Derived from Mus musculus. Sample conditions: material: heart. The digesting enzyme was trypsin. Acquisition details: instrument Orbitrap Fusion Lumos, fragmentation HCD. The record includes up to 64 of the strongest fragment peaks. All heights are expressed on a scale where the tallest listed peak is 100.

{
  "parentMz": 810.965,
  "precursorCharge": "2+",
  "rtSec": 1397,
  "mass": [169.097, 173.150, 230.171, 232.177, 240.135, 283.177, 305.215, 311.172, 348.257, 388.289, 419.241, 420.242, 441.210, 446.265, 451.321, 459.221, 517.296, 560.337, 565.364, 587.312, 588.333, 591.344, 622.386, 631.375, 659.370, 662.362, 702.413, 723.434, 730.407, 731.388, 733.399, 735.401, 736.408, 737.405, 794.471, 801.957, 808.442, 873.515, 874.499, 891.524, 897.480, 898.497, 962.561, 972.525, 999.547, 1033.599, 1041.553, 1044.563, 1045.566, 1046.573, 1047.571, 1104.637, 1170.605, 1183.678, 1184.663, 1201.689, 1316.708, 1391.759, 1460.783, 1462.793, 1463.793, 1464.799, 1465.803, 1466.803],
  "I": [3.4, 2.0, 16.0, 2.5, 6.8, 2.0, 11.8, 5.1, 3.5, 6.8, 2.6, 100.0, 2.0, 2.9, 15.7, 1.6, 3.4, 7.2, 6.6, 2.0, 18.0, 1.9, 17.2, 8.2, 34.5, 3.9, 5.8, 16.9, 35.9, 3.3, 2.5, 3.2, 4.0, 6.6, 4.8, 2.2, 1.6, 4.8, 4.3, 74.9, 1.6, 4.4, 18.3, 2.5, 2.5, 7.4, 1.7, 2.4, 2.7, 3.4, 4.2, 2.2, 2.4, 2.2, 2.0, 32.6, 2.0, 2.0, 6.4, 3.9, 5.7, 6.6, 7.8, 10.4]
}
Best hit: [+304.2071]-DPAAAPATGNK[+304.2071]
Chance of being right: 99%
Modified residues: a TMTpro tag on the N-terminus and a TMTpro tag on K11
Theoretical neutral mass: 1619.9128 Da
Share of listed intensity explained: 78%
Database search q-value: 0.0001
Neutral mass: 1619.915 Da
Assignments:
169.097  internal PA
240.135  internal PAA
305.215  cleaved tag
311.172  internal PAAA
420.242  b1
441.210  internal PATGN
446.265  y6(2+)
451.321  y1
517.296  b2
560.337  a3
565.364  y2
588.333  b3
622.386  y3
631.375  a4
659.370  b4
702.413  a5
723.434  y4
730.407  b5
794.471  y5
801.957  precursor-H2O(2+)
873.515  y6-H2O
874.499  y6-NH3
891.524  y6
898.497  b7
962.561  y7
999.547  b8
1033.599  y8
1104.637  y9
1170.605  b10
1183.678  y10-H2O
1184.663  y10-NH3
1201.689  y10